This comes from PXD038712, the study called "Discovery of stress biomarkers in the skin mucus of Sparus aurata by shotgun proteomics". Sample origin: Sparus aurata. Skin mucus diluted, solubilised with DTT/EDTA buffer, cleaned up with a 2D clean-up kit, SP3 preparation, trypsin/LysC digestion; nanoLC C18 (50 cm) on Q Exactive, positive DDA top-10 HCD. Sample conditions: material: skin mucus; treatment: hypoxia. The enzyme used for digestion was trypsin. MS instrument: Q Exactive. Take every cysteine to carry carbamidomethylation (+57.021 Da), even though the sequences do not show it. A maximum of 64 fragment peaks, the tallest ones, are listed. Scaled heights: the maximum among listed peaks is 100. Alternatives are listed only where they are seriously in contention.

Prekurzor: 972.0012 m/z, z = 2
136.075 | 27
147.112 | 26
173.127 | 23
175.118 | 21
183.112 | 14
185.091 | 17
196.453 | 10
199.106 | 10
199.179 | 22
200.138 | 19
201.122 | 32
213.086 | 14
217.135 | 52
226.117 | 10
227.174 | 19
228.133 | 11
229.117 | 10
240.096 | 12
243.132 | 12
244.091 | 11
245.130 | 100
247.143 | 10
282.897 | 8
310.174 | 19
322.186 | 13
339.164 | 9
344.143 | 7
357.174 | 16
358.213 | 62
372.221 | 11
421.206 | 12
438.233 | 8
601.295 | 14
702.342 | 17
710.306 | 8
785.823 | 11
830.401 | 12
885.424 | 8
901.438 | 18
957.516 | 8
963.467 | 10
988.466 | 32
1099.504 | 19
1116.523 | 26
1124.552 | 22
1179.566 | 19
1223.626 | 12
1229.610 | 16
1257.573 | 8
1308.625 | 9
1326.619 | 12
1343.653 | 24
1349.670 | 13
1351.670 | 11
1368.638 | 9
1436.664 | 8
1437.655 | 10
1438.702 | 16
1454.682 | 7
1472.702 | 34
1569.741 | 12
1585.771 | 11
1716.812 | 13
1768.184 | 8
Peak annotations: 147.112 = y1; 310.174 = y2; 438.233 = y3; 601.295 = y4; 702.342 = y5; 830.401 = y6; 901.438 = y7; 988.466 = y8; 1116.523 = y9; 1229.610 = y10; 1343.653 = y11; 1472.702 = y12; 1585.771 = y13; 245.130 = b2; 358.213 = b3; 421.206 = y3-NH3; 1099.504 = y9-NH3; 1326.619 = y11-NH3; 1454.682 = y12-H2O; 1223.626 = b11-H2O; 217.135 = a2; 199.179 = internal LL-CO; 200.138 = internal NL-CO; 227.174 = internal LL; 228.133 = internal NL; 243.132 = internal IE; 244.091 = internal EN; 339.164 = internal IEN-H2O; 357.174 = internal IEN; 136.075 = imm Y
Call: MLLIENLQSAQTYQYK (confidence 0.99)
Mods: none; Elemental formula: C87H139N21O27S; Monoisotopic mass: 1941.9870 Da; Precursor mass error: +0.4 ppm; Bond coverage: 14 of 15; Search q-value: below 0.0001; Stretches of unproven order: M1-L2